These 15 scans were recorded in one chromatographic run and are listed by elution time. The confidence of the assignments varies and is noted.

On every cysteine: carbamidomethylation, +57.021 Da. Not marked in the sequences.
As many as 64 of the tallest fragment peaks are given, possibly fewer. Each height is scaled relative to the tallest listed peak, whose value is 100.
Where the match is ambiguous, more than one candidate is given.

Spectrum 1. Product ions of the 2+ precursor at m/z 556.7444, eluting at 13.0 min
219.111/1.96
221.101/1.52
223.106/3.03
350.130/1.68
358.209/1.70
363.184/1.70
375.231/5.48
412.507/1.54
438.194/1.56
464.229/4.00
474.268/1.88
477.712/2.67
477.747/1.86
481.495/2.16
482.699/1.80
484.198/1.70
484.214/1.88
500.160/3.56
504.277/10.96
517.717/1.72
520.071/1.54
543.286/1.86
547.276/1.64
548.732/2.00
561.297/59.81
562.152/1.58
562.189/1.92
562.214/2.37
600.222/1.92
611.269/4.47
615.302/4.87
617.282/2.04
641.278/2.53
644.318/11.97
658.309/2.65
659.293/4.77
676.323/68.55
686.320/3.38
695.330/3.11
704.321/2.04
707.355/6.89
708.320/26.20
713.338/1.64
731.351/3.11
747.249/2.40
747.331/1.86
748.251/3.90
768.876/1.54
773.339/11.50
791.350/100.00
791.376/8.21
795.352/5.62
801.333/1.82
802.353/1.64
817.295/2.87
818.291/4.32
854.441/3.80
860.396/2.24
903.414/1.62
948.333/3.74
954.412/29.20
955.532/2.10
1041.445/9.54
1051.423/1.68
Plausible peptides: {"ASYDDGETVR": "secure, 99%"}
Calculated mass: 1111.4782 Da | Bond coverage: 7 of 9 | Observed mass: 1111.474 Da | Residues whose order the peaks leave open: T8-R10
Explained peaks:
y(3)-NH3: 358.21
y(3): 375.23
y(8)++: 477.71
y(4): 504.28
y(5)-H2O: 543.29
y(5): 561.30
y(6)-H2O: 658.31
y(6)-NH3: 659.29
y(6): 676.32
y(7)-H2O: 773.34
y(7): 791.35
y(8): 954.41
y(9): 1041.45
Probably co-isolated: GDFSPM[Oxidation]TSEK/2 at m/z 557.74, with y(3) 363.18, y(5) 611.27, y(6) 708.32, y(7) 795.35

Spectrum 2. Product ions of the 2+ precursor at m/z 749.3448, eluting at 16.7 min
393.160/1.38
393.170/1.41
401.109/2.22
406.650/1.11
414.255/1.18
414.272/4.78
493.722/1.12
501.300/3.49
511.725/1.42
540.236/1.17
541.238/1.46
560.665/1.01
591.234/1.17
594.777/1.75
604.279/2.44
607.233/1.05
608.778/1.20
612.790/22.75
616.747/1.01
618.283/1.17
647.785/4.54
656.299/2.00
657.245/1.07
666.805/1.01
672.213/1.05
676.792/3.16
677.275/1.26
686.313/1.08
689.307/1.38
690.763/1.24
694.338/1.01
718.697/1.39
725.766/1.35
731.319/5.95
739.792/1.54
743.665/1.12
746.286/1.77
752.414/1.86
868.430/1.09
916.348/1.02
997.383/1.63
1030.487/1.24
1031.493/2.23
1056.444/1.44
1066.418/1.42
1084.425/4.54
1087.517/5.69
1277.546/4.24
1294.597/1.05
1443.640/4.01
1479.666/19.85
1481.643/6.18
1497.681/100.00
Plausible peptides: {"WSHGYDNHSPIGK": "secure, 99%"}
Calculated mass: 1496.6797 Da | Bond coverage: 9 of 12 | Observed mass: 1496.675 Da | Residues whose order the peaks leave open: Y5-D6, N7-H8, G12-K13
Explained peaks:
b(3)-H2O: 393.17
y(4): 414.27
y(5): 501.30
b(10)++: 591.23
y(11)-NH3++: 604.28
y(11)++: 612.79
b(11)++: 647.79
y(12)++: 656.30
b(6): 746.29
y(7): 752.41
b(8): 997.38
y(9): 1030.49
b(9)-H2O: 1066.42
b(9): 1084.43
y(10): 1087.52
b(11)-NH3: 1277.55
y(12)-NH3: 1294.60
p: 1497.68

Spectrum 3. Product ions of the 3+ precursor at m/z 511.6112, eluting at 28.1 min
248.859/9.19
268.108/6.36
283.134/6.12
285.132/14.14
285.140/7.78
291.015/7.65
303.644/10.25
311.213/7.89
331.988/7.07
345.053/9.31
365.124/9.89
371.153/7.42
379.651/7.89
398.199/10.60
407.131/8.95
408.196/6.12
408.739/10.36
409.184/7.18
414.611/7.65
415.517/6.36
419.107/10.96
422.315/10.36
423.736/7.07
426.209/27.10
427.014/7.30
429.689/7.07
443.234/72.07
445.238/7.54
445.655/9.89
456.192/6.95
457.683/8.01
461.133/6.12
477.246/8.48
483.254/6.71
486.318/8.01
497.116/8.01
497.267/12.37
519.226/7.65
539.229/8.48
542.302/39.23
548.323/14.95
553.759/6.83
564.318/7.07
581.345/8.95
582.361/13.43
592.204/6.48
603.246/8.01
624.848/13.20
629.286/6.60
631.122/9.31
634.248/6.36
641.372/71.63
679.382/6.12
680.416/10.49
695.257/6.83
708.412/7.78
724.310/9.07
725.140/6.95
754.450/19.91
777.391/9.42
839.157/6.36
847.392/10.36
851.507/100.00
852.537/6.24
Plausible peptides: {"FHPGDKPIVVPGNR": "probable, 90%"}
Calculated mass: 1531.8259 Da | Bond coverage: 6 of 13 | Observed mass: 1531.812 Da | Residues whose order the peaks leave open: F1-H2, P3-K6, P11-R14
Explained peaks:
b(2): 285.13
int(PGDK): 398.20
y(4)-NH3: 426.21
y(4): 443.23
y(5): 542.30
y(12)++: 624.85
y(6): 641.37
y(7): 754.45
y(8): 851.51

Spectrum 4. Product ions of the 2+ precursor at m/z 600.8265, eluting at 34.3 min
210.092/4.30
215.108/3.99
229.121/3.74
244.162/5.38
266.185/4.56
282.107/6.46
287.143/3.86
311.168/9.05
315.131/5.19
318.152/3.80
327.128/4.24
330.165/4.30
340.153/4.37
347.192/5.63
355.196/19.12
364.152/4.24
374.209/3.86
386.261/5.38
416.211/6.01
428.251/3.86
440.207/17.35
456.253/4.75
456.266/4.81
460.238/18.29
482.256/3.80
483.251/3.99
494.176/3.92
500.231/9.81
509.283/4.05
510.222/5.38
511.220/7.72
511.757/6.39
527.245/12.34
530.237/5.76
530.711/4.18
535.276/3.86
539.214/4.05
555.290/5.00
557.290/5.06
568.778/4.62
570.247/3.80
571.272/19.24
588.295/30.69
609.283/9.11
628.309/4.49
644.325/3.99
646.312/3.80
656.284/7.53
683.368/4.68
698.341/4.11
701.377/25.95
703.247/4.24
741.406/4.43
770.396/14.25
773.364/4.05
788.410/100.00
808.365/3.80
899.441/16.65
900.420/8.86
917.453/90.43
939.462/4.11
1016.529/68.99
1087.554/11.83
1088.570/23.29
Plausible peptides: {"LAVESLQSEPK": "secure, 99%"}
Calculated mass: 1199.6398 Da | Bond coverage: 8 of 10 | Observed mass: 1199.638 Da | Residues whose order the peaks leave open: S8-E9, P10-K11
Explained peaks:
y(2): 244.16
b(3)-H2O: 266.19
int(ESL): 330.17
y(3)-H2O: 355.20
int(SLQS): 416.21
y(4): 460.24
b(5)-H2O: 482.26
y(10)-H2O++: 535.28
y(5)-NH3: 571.27
y(5): 588.30
y(6)-H2O: 683.37
y(6): 701.38
b(7): 741.41
y(7)-H2O: 770.40
y(7): 788.41
y(8)-H2O: 899.44
y(8)-NH3: 900.42
y(8): 917.45
b(9)-H2O: 939.46
y(9): 1016.53
y(10): 1087.55

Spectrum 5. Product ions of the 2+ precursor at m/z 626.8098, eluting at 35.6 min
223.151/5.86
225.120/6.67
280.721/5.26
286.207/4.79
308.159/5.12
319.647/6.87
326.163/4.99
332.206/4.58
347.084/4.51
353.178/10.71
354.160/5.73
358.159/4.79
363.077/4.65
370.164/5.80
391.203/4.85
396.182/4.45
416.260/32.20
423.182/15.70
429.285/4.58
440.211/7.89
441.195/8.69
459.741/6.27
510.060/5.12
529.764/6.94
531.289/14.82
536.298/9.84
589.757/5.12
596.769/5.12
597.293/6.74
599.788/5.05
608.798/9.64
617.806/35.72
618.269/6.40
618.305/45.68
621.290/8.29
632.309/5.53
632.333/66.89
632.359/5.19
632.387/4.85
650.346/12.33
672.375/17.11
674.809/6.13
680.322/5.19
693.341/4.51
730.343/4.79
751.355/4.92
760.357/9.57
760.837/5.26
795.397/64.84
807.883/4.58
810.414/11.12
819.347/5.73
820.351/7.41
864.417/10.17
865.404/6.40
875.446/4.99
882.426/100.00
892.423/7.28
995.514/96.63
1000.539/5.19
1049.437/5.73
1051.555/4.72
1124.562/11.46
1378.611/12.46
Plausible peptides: {"QELSYTDIQR": "secure, 99%"}
Calculated mass: 1251.6095 Da | Bond coverage: 7 of 9 | Observed mass: 1251.605 Da | Residues whose order the peaks leave open: I8-R10
Explained peaks:
y(5)-NH3++: 308.16
b(3)-H2O: 353.18
b(3)-NH3: 354.16
y(3): 416.26
b(4)-H2O: 440.21
b(4)-NH3: 441.20
y(4): 531.29
p-H2O++: 617.81
p-NH3++: 618.31
b(5): 621.29
y(5): 632.33
y(6): 795.40
b(7)-H2O: 819.35
b(7)-NH3: 820.35
y(7)-H2O: 864.42
y(7)-NH3: 865.40
y(7): 882.43
y(8): 995.51
y(9): 1124.56

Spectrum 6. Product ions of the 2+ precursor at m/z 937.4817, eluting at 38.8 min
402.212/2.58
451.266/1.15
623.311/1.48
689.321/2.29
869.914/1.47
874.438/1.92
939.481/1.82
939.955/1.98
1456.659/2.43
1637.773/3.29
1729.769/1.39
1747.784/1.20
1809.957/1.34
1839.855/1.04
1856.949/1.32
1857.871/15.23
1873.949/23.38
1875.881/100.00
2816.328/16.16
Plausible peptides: {"HLVANNVAM[Oxidation]VHEDAPLK": "uncertain, 60%"}
Observed mass: 1872.949 Da
Explained peaks:
p: 1873.95

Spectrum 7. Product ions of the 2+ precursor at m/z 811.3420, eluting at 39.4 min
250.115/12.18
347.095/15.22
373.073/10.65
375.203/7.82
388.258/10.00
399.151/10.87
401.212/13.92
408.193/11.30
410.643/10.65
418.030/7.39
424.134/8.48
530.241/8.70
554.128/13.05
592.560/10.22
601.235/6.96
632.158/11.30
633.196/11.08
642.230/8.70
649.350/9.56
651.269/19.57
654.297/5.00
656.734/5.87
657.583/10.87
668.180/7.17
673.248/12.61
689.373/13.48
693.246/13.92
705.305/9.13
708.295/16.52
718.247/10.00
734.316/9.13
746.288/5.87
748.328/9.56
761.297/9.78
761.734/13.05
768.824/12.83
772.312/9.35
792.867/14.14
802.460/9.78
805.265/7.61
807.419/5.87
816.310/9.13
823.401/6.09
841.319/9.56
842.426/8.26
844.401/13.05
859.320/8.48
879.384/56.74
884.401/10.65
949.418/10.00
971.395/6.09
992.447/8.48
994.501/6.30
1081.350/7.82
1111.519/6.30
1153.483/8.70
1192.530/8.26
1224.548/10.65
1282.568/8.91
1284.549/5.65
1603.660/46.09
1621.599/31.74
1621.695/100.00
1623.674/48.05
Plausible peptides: {"DPEGACIDINECTK": "probable, 90%"}
Calculated mass: 1620.6760 Da | Bond coverage: 5 of 13 | Observed mass: 1620.669 Da | Residues whose order the peaks leave open: D1-P2, E3-G4, A5-I7, D8-I9, N10-E11, C12-K14
Explained peaks:
b(4): 399.15
y(3): 408.19
y(5): 651.27
y(12)++: 705.31
y(7): 879.38
b(9): 971.40

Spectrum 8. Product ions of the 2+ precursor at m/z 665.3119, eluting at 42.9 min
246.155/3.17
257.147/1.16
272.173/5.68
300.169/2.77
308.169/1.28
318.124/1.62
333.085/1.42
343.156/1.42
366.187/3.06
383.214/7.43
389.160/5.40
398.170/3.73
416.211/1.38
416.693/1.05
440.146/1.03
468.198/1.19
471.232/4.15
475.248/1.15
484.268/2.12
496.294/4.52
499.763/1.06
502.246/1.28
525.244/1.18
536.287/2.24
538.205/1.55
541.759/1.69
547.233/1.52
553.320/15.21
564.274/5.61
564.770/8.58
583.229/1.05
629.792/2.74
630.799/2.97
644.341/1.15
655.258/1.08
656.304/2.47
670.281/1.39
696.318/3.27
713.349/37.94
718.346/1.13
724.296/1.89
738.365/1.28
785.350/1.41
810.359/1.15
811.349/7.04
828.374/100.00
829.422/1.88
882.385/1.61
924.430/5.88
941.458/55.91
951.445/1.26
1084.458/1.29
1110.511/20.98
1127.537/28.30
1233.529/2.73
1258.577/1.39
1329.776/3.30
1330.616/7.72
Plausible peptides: {"AMWIDCGIHAR": "secure, 99%"}
Calculated mass: 1328.6118 Da | Bond coverage: 9 of 10 | Observed mass: 1328.609 Da | Residues whose order the peaks leave open: A10-R11
Explained peaks:
y(2): 246.16
int(WI-CO): 272.17
int(WI): 300.17
int(GIH): 308.17
int(MW): 318.12
int(DCG): 333.09
y(3)-NH3: 366.19
y(3): 383.21
b(3): 389.16
int(CGIH): 468.20
y(8)++: 471.23
y(4): 496.29
b(4): 502.25
y(5)-NH3: 536.29
y(5): 553.32
y(9)++: 564.27
y(10)++: 629.79
p-H2O++: 656.30
y(6)-NH3: 696.32
y(6): 713.35
y(7)-H2O: 810.36
y(7)-NH3: 811.35
y(7): 828.37
y(8)-NH3: 924.43
y(8): 941.46
b(9): 1084.46
y(9)-NH3: 1110.51
y(9): 1127.54
y(10): 1258.58

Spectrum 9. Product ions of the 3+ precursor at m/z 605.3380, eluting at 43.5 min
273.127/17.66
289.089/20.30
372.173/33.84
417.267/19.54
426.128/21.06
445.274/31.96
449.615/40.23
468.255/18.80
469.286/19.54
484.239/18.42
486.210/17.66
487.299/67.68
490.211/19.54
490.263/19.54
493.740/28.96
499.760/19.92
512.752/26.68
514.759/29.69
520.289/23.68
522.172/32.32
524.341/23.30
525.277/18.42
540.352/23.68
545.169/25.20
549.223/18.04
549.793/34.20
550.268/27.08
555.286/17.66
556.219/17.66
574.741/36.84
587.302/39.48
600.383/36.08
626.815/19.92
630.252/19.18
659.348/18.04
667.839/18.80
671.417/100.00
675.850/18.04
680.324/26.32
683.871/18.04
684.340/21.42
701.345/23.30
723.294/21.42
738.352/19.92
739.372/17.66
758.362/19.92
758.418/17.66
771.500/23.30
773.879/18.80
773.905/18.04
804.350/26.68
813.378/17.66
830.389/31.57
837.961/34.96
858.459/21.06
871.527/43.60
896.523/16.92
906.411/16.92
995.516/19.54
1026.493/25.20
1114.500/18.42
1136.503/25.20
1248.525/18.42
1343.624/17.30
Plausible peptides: {"NSEKEIELTVALPSKR": "probable, 90%"}
Calculated mass: 1812.9945 Da | Bond coverage: 6 of 15 | Observed mass: 1812.992 Da | Residues whose order the peaks leave open: N1-I6, T9-V10, P13-R16
Explained peaks:
int(EIE): 372.17
y(4)-H2O: 469.29
y(4): 487.30
y(5): 600.38
y(6): 671.42
b(6): 701.35
b(7): 830.39
y(8): 871.53

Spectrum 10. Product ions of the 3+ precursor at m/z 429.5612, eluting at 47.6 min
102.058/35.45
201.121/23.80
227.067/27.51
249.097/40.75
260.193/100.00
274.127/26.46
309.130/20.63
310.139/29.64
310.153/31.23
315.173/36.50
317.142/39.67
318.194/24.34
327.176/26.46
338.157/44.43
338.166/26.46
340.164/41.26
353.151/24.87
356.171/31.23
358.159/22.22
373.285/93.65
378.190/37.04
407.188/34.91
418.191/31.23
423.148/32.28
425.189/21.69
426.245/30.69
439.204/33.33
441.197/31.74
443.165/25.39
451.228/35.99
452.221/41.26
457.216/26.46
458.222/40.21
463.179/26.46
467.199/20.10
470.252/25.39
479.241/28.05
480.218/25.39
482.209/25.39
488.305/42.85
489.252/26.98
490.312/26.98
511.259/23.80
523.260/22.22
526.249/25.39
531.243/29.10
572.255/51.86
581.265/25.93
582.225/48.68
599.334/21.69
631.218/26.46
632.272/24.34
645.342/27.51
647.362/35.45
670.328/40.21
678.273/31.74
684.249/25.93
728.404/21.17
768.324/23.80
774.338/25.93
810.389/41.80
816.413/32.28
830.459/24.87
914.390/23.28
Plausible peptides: {"FAHTNVEDLLK": "secure, 99%"}
Calculated mass: 1285.6667 Da | Bond coverage: 6 of 10 | Observed mass: 1285.662 Da | Residues whose order the peaks leave open: F1-H3, N5-V6, L10-K11
Explained peaks:
y(2): 260.19
b(3)-H2O: 338.16
b(3): 356.17
int(EDL): 358.16
y(3): 373.29
b(4)-H2O: 439.20
int(HTNV): 452.22
b(4): 457.22
y(4): 488.31
y(5)-H2O: 599.33
b(6): 670.33
y(7): 830.46
b(8): 914.39

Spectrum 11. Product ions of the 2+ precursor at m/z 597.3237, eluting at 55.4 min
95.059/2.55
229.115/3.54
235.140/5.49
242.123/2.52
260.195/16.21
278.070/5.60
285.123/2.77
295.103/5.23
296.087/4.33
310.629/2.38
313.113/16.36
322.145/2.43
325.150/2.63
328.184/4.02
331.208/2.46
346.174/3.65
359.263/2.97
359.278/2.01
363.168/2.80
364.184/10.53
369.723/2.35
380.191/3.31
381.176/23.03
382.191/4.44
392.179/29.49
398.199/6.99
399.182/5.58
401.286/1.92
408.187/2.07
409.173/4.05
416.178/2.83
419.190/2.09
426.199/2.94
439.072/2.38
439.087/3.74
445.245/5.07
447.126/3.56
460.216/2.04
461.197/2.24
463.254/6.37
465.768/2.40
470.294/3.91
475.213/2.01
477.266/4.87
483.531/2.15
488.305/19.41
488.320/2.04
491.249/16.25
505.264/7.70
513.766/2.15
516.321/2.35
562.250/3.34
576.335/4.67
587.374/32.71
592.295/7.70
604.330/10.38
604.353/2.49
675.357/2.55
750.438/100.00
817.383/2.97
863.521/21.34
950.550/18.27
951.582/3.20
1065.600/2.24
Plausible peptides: {"ENSIYVEVLK": "secure, 99%"}
Calculated mass: 1192.6340 Da | Bond coverage: 7 of 9 | Observed mass: 1192.633 Da | Residues whose order the peaks leave open: E1-N2, L9-K10
Explained peaks:
int(VE): 229.12
y(2): 260.20
b(3)-H2O: 313.11
int(VEV): 328.18
int(SIY-H2O): 346.17
y(3): 359.26
int(SIY): 364.18
int(YVE): 392.18
b(4)-H2O: 426.20
int(SIYV): 463.25
y(4)-H2O: 470.29
y(4): 488.31
int(YVEV): 491.25
int(IYVE): 505.26
y(5): 587.37
y(6): 750.44
y(7): 863.52
y(8): 950.55

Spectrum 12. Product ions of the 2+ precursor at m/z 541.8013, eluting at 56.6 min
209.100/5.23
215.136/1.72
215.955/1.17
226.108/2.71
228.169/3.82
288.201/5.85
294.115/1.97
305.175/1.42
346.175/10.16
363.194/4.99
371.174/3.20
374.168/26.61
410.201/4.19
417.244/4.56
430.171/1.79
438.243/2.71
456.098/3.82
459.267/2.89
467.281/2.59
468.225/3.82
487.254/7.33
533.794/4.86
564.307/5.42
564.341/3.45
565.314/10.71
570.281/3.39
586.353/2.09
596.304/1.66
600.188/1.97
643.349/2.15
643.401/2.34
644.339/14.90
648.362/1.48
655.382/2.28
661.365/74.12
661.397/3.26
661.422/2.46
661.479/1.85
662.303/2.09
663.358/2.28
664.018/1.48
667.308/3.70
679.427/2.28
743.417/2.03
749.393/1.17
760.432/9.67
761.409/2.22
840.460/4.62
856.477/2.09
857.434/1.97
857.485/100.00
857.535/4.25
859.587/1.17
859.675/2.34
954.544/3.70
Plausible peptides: {"QPPVPFELR": "secure, 99%"}
Calculated mass: 1081.5920 Da | Bond coverage: 7 of 8 | Observed mass: 1081.588 Da | Residues whose order the peaks leave open: L8-R9
Explained peaks:
y(2): 288.20
int(PFE): 374.17
y(3): 417.24
int(PFEL): 487.25
y(4): 564.31
y(5)-H2O: 643.35
y(5)-NH3: 644.34
y(5): 661.37
y(6): 760.43
y(7)-NH3: 840.46
y(7): 857.49
y(8): 954.54

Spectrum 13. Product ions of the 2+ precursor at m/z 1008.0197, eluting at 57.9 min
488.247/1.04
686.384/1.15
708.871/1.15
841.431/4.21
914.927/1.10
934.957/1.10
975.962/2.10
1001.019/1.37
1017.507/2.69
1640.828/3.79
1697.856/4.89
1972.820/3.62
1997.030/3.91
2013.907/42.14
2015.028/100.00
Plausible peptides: {"GFIGPEIQGVGVHYAQTNK": "uncertain, 60%"}
Observed mass: 2014.025 Da
Explained peaks:
b(18)++: 934.96
y(9): 1017.51
y(15): 1640.83
y(16): 1697.86
p: 2015.03

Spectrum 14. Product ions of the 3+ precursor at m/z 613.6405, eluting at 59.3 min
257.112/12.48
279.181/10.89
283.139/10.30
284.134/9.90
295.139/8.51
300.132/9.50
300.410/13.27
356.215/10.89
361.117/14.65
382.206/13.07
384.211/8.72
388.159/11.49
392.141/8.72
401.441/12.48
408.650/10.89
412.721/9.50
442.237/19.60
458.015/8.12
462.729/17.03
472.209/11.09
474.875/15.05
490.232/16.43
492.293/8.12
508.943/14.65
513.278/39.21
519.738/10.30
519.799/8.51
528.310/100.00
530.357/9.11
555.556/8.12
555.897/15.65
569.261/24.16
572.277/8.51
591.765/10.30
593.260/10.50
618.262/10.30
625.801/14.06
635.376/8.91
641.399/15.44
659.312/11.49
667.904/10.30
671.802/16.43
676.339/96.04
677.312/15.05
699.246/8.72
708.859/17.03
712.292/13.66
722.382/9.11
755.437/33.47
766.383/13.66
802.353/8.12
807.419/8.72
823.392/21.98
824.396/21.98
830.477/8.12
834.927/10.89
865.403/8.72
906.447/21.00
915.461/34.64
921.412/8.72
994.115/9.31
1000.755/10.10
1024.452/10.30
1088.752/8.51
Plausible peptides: {"RDGIAYFTCNIPANVK": "probable, 90%"}
Calculated mass: 1837.9145 Da | Bond coverage: 8 of 15 | Observed mass: 1837.900 Da | Residues whose order the peaks leave open: R1-I4, P12-K16
Explained peaks:
int(PAN): 283.14
int(PANV): 382.21
b(4): 442.24
b(8)++: 462.73
b(5): 513.28
y(5): 528.31
y(6): 641.40
b(6)-NH3: 659.31
b(6): 676.34
y(7): 755.44
b(7): 823.39
b(7) isotope: 824.40
b(8)-H2O: 906.45
y(8): 915.46

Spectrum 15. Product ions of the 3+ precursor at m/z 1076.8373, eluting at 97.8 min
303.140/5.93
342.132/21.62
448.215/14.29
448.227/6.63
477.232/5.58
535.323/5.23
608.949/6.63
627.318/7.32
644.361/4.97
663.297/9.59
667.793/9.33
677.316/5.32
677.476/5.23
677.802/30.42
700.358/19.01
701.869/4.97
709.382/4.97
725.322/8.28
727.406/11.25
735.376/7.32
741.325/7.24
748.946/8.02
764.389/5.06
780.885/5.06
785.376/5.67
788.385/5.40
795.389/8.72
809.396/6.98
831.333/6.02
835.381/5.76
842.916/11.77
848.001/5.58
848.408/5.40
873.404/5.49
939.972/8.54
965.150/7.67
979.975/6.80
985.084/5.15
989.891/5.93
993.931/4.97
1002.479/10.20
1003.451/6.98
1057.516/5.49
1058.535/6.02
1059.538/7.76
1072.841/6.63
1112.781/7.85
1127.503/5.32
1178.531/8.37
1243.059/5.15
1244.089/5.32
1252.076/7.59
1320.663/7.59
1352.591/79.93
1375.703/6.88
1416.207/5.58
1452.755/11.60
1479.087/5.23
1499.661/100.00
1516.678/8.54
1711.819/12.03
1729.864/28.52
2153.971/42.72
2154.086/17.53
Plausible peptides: {"NLGLSELFSNPNLCGIFPEDSESFISDAR": "probable, 90%"}
Calculated mass: 3227.5081 Da | Bond coverage: 7 of 28 | Observed mass: 3227.490 Da | Residues whose order the peaks leave open: N1-L7, F8-N10, P11-C14, G15-I16, P18-E22, S23-I25, S26-R29
Explained peaks:
y(4): 448.22
int(SELF): 477.23
y(12)-H2O++: 667.79
b(7)-H2O: 709.38
b(7): 727.41
y(13)-H2O++: 741.33
y(7): 795.39
y(15)++: 835.38
b(10)-H2O: 1057.52
b(10)-NH3: 1058.54
b(10)-NH3 isotope: 1059.54
y(22)-NH3++: 1243.06
y(12): 1352.59
y(13): 1499.66
b(16)-H2O: 1711.82
b(16): 1729.86
y(19): 2153.97

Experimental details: For digestion, trypsin was used. Instrument for these spectra: timsTOF Pro.